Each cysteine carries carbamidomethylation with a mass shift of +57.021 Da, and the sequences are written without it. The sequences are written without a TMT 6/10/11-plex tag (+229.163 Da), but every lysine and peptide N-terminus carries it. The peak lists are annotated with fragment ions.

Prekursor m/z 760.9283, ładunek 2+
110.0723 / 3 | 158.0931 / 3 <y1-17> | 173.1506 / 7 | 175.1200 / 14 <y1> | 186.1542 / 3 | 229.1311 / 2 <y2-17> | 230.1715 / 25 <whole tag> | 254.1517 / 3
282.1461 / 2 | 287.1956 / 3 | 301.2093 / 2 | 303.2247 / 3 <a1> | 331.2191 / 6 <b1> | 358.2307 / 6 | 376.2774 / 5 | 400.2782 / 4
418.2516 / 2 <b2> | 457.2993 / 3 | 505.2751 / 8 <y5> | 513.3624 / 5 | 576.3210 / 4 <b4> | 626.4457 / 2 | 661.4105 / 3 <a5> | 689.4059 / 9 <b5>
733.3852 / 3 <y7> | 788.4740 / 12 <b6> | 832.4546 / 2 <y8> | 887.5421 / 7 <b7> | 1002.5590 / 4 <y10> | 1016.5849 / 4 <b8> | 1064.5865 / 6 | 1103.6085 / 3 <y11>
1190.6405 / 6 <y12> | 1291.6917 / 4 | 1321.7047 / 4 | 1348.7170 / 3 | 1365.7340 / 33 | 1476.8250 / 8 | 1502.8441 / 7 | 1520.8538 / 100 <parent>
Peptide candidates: {"TSTGLVVETGTAR": "confident, 99%"}
Calculated mass: 1519.8409 Da
Error: +0.8 ppm
Explained intensity: 66%
Bond coverage: 9 of 12
Order not shown by the fragments: T9-A12

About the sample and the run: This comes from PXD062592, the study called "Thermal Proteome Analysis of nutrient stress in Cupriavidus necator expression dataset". This sample is of Cupriavidus necator H16 origin. Cleaved with trypsin. Note that the instrument was Q Exactive. Multiply charged fragments may be listed at their singly charged m/z, since the data were charge-deconvoluted.